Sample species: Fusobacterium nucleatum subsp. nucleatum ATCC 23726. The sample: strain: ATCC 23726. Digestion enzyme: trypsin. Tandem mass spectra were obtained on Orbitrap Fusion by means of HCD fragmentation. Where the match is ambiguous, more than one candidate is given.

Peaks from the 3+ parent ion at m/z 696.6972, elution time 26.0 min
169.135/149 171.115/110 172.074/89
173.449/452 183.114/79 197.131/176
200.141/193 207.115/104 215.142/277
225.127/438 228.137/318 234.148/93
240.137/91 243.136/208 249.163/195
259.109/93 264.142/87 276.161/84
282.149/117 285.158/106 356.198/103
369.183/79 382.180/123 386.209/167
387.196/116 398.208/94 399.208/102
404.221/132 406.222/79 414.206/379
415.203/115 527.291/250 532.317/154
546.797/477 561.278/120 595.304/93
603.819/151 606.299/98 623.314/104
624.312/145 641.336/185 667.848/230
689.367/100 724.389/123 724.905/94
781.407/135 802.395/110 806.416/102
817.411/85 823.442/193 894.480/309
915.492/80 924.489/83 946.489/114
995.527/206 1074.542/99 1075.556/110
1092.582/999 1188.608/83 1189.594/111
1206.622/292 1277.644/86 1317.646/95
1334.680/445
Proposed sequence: [Acetyl]-LSGNLNIGANPTAQYKQEK [90%]
Modifications: acetylation on the N-terminus
Chemical formula: C90H146N26O31
Calculated monoisotopic mass: 2087.0647 Da
Share of listed intensity explained: 76%
Backbone bonds with an ion: 14 of 18
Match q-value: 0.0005
From protein: Outer membrane protein transport protein, Ompp1/FadL/TodX family (HMPREF0397_0080, D5RA45)
Protein positions: 181-199
Protein's organism: Fusobacterium nucleatum
Order taken from the database: L1-S2, G3-N4, Q14-Y15, E18-K19
Identified fragments:
169.135/149[?] 171.115/110[internal IG] 172.074/89[internal GN]
173.449/452[?] 183.114/79[?] 197.131/176[?]
200.141/193[internal NL-CO] 207.115/104[?] 215.142/277[a2]
225.127/438[b2-H2O] 228.137/318[internal NL] 234.148/93[?]
240.137/91[?] 243.136/208[b2] 249.163/195[?]
259.109/93[internal SGN] 264.142/87[?] 276.161/84[y2]
282.149/117[b3-H2O] 285.158/106[internal GNL] 356.198/103[internal NIGA]
369.183/79[?] 382.180/123[?] 386.209/167[y3-H2O]
387.196/116[y3-NH3] 398.208/94[internal PTAQ] 399.208/102[?]
404.221/132[y3] 406.222/79[?] 414.206/379[b4]
415.203/115[?] 527.291/250[b5] 532.317/154[y4]
546.797/477[y9(2+)] 561.278/120[internal PTAQY] 595.304/93[y10-NH3(2+)]
603.819/151[y10(2+)] 606.299/98[?] 623.314/104[b6-H2O]
624.312/145[b6-NH3] 641.336/185[b6] 667.848/230[y12(2+)]
689.367/100[internal PTAQYK] 724.389/123[y13(2+)] 724.905/94[?]
781.407/135[y14(2+)] 802.395/110[?] 806.416/102[y6-NH3]
817.411/85[?] 823.442/193[y6] 894.480/309[y7]
915.492/80[?] 924.489/83[?] 946.489/114[?]
995.527/206[y8] 1074.542/99[?] 1075.556/110[b11-H2O]
1092.582/999[y9] 1188.608/83[y10-H2O] 1189.594/111[y10-NH3]
1206.622/292[y10] 1277.644/86[y11] 1317.646/95[y12-NH3]
1334.680/445[y12]